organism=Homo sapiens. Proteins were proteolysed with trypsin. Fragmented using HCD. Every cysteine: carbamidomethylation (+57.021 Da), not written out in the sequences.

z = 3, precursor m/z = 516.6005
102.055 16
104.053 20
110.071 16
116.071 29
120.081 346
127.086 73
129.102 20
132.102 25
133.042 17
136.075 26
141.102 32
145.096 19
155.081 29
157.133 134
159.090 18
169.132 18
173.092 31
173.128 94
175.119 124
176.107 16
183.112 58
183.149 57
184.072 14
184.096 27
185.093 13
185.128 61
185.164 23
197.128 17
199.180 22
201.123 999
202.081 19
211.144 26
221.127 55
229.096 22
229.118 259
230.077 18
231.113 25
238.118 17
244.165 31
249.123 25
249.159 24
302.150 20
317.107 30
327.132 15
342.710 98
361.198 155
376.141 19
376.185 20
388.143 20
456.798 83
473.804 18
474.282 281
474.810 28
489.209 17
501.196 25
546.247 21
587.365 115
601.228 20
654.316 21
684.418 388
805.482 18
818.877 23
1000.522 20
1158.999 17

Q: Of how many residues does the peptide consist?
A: 13 residues.

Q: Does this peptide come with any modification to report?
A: Modifications to report: none.

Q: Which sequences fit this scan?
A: DLFTASNDPLLWR
Assignment confidence: confident

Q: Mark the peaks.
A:
m/z 120.081: immonium F
m/z 145.096: int. TA-CO
m/z 155.081: int. TA-H2O
m/z 159.090: immonium W
m/z 173.092: int. TA
m/z 175.119: y1
m/z 183.149: int. PL-CO
m/z 184.072: int. SN-H2O
m/z 201.123: a2
m/z 202.081: int. SN
m/z 211.144: int. PL
m/z 221.127: int. FT-CO
m/z 229.118: b2
m/z 230.077: int. ND
m/z 231.113: int. FT-H2O
m/z 249.123: int. FT
m/z 317.107: int. SND
m/z 327.132: int. NDP
m/z 342.710: y5(2+)
m/z 361.198: y2
m/z 376.185: b3
m/z 388.143: int. ASND
m/z 474.282: y3
m/z 587.365: y4
m/z 684.418: y5
m/z 1000.522: y8